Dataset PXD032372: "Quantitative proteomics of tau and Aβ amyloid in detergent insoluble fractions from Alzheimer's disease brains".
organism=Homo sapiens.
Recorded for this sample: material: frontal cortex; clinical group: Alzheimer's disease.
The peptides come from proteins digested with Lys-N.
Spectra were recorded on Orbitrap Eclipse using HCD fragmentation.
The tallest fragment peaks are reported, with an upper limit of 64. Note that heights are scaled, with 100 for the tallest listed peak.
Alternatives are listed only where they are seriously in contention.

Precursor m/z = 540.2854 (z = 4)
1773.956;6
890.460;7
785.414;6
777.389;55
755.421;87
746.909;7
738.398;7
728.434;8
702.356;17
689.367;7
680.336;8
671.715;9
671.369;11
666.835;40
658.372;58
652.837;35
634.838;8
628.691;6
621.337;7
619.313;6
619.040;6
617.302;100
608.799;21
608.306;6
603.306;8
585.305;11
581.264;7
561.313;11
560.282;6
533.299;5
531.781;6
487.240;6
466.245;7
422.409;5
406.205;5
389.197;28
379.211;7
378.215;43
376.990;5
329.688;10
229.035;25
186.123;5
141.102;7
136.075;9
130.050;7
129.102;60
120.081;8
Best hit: KNM[Oxidation]QTSGRLSNVAPPC[Carbamidomethyl]ILR
Assignment confidence: very likely, 90%
Elemental formula: C89H156N30O28S2
Calculated monoisotopic mass: 2157.1147 Da
Share of listed intensity explained: 46%
Cleavages seen: 6 of 18
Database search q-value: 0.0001
Protein: Microtubule-associated protein RP/EB family member 3 (MAPRE3, Q9UPY8)
Observed mass: 2157.112 Da
Labelled peaks: 329.688 is y_5^2+, 378.215 is y_6^2+, 560.282 is b_10^2+, 561.313 is y_4, 617.302 is b_11^2+, 658.372 is y_5, 666.835 is b_12^2+, 702.356 is b_13^2+, 738.398 is y_6-NH3, 755.421 is y_6